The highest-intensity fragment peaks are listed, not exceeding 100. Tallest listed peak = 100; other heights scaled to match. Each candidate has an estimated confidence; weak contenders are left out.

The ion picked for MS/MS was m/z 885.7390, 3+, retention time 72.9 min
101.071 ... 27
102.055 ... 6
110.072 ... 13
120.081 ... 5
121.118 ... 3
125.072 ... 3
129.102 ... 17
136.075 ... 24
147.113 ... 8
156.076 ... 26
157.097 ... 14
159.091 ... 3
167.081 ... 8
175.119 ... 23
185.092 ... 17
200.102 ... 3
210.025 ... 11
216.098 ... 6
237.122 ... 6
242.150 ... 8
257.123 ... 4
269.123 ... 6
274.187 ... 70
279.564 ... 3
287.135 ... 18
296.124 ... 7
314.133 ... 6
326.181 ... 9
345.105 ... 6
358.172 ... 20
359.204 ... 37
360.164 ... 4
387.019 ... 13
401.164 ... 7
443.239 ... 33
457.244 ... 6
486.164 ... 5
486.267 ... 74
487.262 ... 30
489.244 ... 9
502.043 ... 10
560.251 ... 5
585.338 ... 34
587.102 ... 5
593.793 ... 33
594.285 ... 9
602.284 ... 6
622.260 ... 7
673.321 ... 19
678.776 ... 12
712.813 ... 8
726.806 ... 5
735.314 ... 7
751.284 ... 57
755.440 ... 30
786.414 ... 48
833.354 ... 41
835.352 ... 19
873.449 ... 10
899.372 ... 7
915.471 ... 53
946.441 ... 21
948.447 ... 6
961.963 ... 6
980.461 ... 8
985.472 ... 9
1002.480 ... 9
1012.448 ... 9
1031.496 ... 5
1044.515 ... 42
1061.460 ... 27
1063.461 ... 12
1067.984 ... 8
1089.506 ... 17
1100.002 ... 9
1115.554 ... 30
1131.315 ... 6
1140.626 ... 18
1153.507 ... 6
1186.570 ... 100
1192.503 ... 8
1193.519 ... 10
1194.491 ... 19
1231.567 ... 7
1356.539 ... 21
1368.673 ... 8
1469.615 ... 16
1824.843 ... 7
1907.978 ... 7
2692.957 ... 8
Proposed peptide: YTGYHNYIDDNLPSESPSLYGLH [very high, 99%]
Mods: none
Share of listed intensity explained: 28%
Cleavages seen: 12 of 22
Protein match: Male fertility factor kl5 (kl-5, Q5LJN5)
Explained peaks:
102.055: imm E
110.072: imm H
136.075: imm Y
156.076: y1+
237.122: a2+
296.124: int PSE-H2O
314.133: int PSE
326.181: y3+
345.105: int DDN
401.164: int PSES
489.244: y4+
593.793: y11++
622.260: b5+
678.776: b11++
726.806: b12-NH3++
735.314: b12++
786.414: y7+
873.449: y8+
899.372: b7+
1002.480: y9+
1012.448: b8+
1089.506: y10+
1186.570: y11+
1356.539: b11+
1469.615: b12+

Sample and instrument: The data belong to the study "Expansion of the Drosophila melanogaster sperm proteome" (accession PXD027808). Derived from Drosophila melanogaster. Conditions of this sample: strain: w1118; material: sperm from seminal vesicles; time: 7 days old; medium: cornmeal medium. The digesting enzyme was trypsin. The spectra were recorded on Q Exactive.